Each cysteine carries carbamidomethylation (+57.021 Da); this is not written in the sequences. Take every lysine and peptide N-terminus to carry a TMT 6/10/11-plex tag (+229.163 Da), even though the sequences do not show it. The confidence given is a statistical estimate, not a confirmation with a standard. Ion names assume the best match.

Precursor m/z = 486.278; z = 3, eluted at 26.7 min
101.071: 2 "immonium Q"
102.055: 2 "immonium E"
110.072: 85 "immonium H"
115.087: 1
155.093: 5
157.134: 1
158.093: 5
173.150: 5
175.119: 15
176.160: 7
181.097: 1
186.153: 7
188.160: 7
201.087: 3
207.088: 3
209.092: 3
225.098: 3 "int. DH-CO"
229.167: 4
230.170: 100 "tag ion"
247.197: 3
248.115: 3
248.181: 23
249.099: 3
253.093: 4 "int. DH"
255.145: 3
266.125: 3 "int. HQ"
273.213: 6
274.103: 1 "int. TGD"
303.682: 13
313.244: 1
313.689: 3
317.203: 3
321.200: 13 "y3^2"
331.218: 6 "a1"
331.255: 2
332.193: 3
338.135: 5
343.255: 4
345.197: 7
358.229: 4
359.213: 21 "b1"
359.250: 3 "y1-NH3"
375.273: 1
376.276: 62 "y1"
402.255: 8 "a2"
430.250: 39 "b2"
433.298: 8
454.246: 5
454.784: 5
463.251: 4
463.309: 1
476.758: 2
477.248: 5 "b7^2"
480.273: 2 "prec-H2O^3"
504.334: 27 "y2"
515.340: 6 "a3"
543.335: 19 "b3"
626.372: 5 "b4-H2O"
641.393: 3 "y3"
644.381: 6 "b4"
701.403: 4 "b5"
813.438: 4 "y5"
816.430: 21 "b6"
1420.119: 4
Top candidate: EAITGDHQK
Reliability: 0.99
Other possibilities: -
Modifications: only the fixed ones
Molecular formula: C57[13C]8H107N15[15N]2O20
Calculated mass: 1455.8087 Da
Bond coverage: 8 of 8
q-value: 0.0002
Observed mass: 1455.812 Da
Order not shown by the fragments: none

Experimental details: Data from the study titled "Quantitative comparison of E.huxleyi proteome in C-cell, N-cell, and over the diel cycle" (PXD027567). The sample originates from Emiliania huxleyi. The peptides come from proteins digested with trypsin. Fragmentation by HCD; spectra measured on Q Exactive HF.